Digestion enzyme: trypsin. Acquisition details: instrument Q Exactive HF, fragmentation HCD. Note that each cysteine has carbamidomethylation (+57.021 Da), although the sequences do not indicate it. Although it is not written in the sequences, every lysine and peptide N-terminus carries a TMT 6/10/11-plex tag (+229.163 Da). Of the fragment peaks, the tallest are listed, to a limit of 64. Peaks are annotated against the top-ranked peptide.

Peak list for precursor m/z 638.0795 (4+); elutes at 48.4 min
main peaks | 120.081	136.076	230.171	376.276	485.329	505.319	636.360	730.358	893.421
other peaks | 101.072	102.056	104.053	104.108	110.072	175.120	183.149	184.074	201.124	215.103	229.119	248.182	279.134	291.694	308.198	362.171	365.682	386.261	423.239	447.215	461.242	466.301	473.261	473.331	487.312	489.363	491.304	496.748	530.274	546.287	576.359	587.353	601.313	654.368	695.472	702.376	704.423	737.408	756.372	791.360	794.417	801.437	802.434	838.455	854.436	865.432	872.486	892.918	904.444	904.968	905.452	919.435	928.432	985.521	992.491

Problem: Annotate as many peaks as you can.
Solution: y1 at 376.276, y2 at 505.319, y3 at 636.360, y4 at 737.408, y5 at 838.455, y6 at 985.521, b3 at 473.261, b4 at 530.274, b5 at 601.313, b6 at 730.358, b7 at 893.421, b8 at 992.491, y2-18 at 487.312, a7 at 865.432, VE-28 internal at 201.124, VE internal at 229.119, imm. E at 102.056, imm. M at 104.053, imm. F at 120.081, imm. Y at 136.076, whole tag at 230.171

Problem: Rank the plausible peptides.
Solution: GDAGAEYVVESTGVFTTMEK (prob. 99%)

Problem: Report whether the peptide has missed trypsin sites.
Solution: No, none.

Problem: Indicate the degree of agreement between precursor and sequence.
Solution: Since the calculated m/z is 638.0766, the error works out to +4.6 ppm.

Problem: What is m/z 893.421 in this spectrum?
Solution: m/z 893.421 is due to b7, that is, the first 7 residues (GDAGAEY), charge 1+.

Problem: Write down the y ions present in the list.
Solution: y1, y2, y3, y4, y5 and y6.